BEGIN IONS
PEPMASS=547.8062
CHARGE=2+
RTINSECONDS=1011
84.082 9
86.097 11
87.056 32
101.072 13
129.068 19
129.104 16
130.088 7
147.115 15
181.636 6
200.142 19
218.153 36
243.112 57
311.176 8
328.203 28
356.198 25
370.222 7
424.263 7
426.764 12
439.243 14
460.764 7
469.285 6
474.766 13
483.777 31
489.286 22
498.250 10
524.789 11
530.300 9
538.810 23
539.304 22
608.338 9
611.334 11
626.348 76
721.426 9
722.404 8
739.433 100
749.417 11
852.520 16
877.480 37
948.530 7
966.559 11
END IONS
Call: QNLIEKGHR (fairly confident, 95%)
Mods: none | Calculated monoisotopic mass: 1093.5992 Da | Error: -1.3 ppm | Intensity explained: 60% | Bond coverage: 4 of 8 | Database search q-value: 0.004 | Cleavage: one end was not made by the enzyme | Order not shown by the fragments: E5-R9
Fragment matches: 626.348 y5, 739.433 y6 +I, 370.222 y6²⁺, 852.520 y7 +L, 426.764 y7²⁺, 966.559 y8 +N, 243.112 b2 +QN, 356.198 b3 +L, 469.285 b4 +I, 608.338 y5-H2O, 721.426 y6-H2O, 722.404 y6-NH3, 101.072 a1, 328.203 a3, 538.810 prec-H2O²⁺, 539.304 prec-NH3²⁺, 84.082 K-NH3 immonium, 86.097 L/I immonium, 87.056 N immonium

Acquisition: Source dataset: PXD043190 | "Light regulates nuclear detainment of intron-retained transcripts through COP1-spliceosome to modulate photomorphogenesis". The sample was prepared from Arabidopsis thaliana. Digestion protease: trypsin. MS/MS on Orbitrap Fusion, fragmentation by HCD.